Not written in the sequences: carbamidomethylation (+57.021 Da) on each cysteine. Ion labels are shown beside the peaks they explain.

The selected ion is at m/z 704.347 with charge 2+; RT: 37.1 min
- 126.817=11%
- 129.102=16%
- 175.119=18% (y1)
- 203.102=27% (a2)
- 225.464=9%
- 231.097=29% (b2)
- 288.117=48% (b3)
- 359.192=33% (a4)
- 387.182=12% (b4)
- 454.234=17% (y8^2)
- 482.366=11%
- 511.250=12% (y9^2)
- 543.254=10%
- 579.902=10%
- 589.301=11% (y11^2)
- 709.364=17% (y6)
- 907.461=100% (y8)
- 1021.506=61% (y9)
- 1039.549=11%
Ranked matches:
1. TEGVNPTGSFKDR [0.99]
PTMs: none | Chemical formula: C59H94N18O22 | Calculated monoisotopic mass: 1406.6790 Da | Intensity explained: 83% | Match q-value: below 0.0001 | Protein: Threonine synthase (BATR1942_13950, A0ABN3ZDR2) | Position in protein: 49-61 | Taxon: Bacillus atrophaeus | Order taken from the database: T1-E2, P6-T7, G8-D12

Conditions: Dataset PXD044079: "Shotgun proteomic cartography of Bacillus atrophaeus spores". The sample was obtained from Bacillus atrophaeus ATCC 9372. The sample: strain: ATCC 9372; material: spores; extract: SDS-PAGE single band, trypsin digest. Peptides were produced with trypsin as the protease. Instrument = Q Exactive HF.